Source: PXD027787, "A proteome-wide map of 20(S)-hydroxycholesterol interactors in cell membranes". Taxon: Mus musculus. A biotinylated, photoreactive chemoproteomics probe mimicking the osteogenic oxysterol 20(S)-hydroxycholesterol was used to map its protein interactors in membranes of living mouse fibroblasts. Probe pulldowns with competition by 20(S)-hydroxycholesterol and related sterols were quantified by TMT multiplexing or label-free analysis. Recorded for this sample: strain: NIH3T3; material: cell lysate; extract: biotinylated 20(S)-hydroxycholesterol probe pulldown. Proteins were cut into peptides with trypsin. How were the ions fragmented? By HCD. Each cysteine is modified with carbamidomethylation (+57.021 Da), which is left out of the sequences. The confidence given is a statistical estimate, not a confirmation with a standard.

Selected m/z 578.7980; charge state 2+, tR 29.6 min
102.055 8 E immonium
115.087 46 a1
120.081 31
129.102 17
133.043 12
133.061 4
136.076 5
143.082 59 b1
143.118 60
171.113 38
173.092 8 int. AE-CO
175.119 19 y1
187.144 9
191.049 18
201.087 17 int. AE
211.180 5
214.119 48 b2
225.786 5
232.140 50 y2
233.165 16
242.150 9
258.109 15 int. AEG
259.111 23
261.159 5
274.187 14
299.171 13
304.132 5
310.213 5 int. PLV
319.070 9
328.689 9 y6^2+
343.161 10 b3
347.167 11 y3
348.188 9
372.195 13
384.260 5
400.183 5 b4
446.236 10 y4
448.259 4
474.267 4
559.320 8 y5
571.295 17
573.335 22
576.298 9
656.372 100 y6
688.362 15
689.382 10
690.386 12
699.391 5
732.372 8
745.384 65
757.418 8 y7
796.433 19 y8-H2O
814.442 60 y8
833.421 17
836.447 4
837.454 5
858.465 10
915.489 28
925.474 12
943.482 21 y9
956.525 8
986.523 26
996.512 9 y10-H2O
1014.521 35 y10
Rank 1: (carb)-VAEGTPLVDGR
Match probability: 85%
Lower-ranked matches: something unlisted, 15%
Modified residues: carbamylation on the N-terminus
Monoisotopic mass: 1155.5884 Da
Error: -6.0 ppm
Matched intensity: 49%
Backbone bonds with an ion: 10 of 10
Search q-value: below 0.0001
Protein: Delta(14)-sterol reductase LBR (Lbr, Q3U9G9)
Residues: 291-301
Protein's organism: Mus musculus
Precursor neutral mass: 1155.581 Da
Residues whose order the peaks leave open: none